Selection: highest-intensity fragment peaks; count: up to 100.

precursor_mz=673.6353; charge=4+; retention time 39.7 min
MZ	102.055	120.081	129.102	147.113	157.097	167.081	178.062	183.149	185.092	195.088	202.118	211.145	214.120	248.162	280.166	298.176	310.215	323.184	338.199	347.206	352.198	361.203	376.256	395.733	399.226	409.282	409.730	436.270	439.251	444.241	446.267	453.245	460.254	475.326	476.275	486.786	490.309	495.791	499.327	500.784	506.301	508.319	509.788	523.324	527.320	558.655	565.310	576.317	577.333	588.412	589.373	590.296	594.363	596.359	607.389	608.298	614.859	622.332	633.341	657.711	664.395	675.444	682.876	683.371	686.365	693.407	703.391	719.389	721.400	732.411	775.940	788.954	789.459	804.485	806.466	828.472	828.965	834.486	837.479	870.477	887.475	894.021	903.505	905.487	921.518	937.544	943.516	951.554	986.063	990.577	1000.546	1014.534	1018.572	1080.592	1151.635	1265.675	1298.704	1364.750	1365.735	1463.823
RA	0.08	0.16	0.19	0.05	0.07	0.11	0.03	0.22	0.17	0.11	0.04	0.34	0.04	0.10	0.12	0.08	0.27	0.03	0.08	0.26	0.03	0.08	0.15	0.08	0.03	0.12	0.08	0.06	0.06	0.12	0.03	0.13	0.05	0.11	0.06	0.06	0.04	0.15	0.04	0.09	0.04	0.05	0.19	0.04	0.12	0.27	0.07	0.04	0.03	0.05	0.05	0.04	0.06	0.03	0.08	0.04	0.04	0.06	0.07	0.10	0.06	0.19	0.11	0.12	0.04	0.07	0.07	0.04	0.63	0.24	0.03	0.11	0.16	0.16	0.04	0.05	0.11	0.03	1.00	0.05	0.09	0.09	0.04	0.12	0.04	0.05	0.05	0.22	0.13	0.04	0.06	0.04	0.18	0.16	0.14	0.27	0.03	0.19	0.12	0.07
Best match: GHKIEGVPSLPLVVNAEFESLVKTK
Est. probability: 99%
Modifications: none; Explained intensity: 81%; Backbone bonds with an ion: 23 of 24; Species: Methanococcus maripaludis; Neutral mass: 2690.512 Da; Order not fixed by the main ion series: G1-H2
Peaks accounted for: y1 (147.113) | y2 (248.162) | y3 (376.256) | y4 (475.326) | y5 (588.412) | y6 (675.444) | y7 (804.485) | y8 (951.554) | y8^2 (476.275) | y9 (1080.592) | y10 (1151.635) | y10^2 (576.317) | y11 (1265.675) | y11^2 (633.341) | y12 (1364.750) | y12^2 (682.876) | y13 (1463.823) | y13^2 (732.411) | y14^2 (788.954) | y15^2 (837.479) | y15^3 (558.655) | y16^2 (894.021) | y17^2 (937.544) | y18^2 (986.063) | y18^3 (657.711) | b2 (195.088) | b3 (323.184) | b4 (436.270) | b5 (565.310) | b6 (622.332) | b7 (721.400) | b7^2 (361.203) | b8^2 (409.730) | b9 (905.487) | b9^2 (453.245) | b10 (1018.572) | b10^2 (509.788) | b12^2 (614.859) | b13^2 (664.395) | b16^2 (806.466) | y1-H2O (129.102) | y15-H2O^2 (828.472) | y15-NH3^2 (828.965) | b7-H2O (703.391) | b7-H2O^2 (352.198) | b9-H2O (887.475) | b9-H2O^2 (444.241) | b10-H2O^2 (500.784) | a7 (693.407) | a10 (990.577) | internal GV (157.097) | internal PS-H2O (167.081) | internal LP-CO (183.149) | internal PS (185.092) | internal LP (211.145) | internal VN (214.120) | internal PSL-H2O (280.166) | internal PSL (298.176) | internal PLV (310.215) | internal IEGV (399.226) | internal PLVV (409.282) | internal PLVVN (523.324) | internal PLVVNA (594.363) | immonium E (102.055) | immonium F (120.081) | y14^2 iso1 (789.459)

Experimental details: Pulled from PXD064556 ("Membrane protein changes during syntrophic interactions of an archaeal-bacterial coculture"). Species listed for the study: Nitratidesulfovibrio vulgaris str. Hildenborough and Methanococcus maripaludis S2. Conditions of this sample: treatment: monoculture; material: whole cells; medium: CCMA medium, anaerobic, 37 °C; time: stationary phase. Digestion was done with trypsin. Run on Orbitrap Exploris 480, fragmented with HCD.